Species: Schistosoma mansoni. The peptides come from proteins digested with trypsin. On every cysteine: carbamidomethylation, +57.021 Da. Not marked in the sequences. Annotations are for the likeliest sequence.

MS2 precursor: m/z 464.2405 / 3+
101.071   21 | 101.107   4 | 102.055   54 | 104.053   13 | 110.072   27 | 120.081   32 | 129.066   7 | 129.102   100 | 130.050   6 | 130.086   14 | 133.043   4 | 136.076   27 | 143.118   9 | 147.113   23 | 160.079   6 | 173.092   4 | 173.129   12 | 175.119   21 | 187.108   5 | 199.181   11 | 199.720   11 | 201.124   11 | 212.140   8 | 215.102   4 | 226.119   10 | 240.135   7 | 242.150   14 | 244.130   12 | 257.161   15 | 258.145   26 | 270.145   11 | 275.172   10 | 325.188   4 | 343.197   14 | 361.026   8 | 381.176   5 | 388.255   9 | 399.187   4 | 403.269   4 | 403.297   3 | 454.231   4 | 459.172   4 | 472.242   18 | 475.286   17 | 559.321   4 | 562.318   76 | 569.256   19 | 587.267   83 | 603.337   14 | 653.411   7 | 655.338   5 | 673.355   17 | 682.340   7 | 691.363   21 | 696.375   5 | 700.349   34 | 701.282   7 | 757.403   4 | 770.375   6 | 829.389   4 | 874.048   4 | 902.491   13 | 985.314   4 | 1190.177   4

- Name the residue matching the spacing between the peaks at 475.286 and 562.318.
  The match is serine (S): gap 87.032, residue mass 87.032.

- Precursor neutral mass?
  It is 1389.700 Da, since (m/z − 1.00728) × 3 gives that value.

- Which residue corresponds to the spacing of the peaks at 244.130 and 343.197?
  That is a gap of 99.067, so it matches valine (V) (residue mass 99.068).

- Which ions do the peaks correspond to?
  [(147.113, "y_1"), (275.172, "y_2"), (388.255, "y_3"), (475.286, "y_4"), (562.318, "y_5"), (691.363, "y_6"), (244.130, "b_2"), (343.197, "b_3"), (472.242, "b_4"), (587.267, "b_5"), (700.349, "b_6"), (829.389, "b_7"), (129.102, "y_1-H2O"), (130.086, "y_1-NH3"), (257.161, "y_2-H2O"), (258.145, "y_2-NH3"), (673.355, "y_6-H2O"), (226.119, "b_2-H2O"), (325.188, "b_3-H2O"), (454.231, "b_4-H2O"), (569.256, "b_5-H2O"), (682.340, "b_6-H2O"), (101.107, "a_1"), (173.129, "int(SL-CO)"), (187.108, "int(DV-CO)"), (201.124, "int(SL)"), (215.102, "int(DV)"), (242.150, "int(LQ)"), (459.172, "int(DVED)"), (101.071, "imm. Q"), (102.055, "imm. E")]

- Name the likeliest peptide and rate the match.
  {"KDVEDLESSLQK": "secure, 99%"}

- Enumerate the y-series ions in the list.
  y1, y2, y3, y4, y5 and y6.

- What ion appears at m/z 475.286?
  For m/z 475.286, the assignment is y_4: the last 4 residues (SLQK), charge 1+.